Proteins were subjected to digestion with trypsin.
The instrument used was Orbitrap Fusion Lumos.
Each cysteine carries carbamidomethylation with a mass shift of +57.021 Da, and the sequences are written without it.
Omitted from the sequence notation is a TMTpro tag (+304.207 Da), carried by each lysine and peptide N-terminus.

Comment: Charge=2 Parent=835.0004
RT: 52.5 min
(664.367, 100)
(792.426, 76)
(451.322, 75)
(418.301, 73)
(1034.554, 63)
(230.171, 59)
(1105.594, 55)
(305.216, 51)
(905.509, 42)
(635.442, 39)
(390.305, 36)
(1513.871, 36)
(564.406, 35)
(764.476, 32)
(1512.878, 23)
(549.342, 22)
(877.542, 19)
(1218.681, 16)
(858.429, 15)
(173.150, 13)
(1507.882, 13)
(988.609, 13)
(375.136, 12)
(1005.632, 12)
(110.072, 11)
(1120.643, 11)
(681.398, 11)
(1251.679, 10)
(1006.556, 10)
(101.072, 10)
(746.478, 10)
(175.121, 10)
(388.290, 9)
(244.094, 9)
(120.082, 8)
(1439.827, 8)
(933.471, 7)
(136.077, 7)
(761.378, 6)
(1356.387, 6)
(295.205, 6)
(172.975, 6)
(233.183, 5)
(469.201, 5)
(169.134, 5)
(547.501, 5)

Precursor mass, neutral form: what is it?
1667.986 Da, i.e. (m/z − 1.00728) × 2.

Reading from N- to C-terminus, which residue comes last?
Residue: lysine (K).

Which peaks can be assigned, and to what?
101.072: immonium Q
244.094: DQ internal
305.216: cleaved tag
375.136: MDQ internal
390.305: a1
418.301: b1
451.322: y1
549.342: b2
564.406: y2
635.442: y3
664.367: b3
746.478: y4-H2O
764.476: y4
792.426: b4
905.509: b5
988.609: y6-NH3
1005.632: y6
1006.556: a6
1034.554: b6
1105.594: b7
1120.643: y7
1218.681: b8
1251.679: y8

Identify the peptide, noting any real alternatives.
LMDQLEALK, 0.99

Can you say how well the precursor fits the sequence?
Theoretical m/z 834.9961; mass error +5.1 ppm.

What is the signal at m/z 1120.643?
m/z 1120.643 is identified as y7, representing the last 7 residues (DQLEALK), charge 1+.

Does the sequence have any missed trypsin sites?
No, none.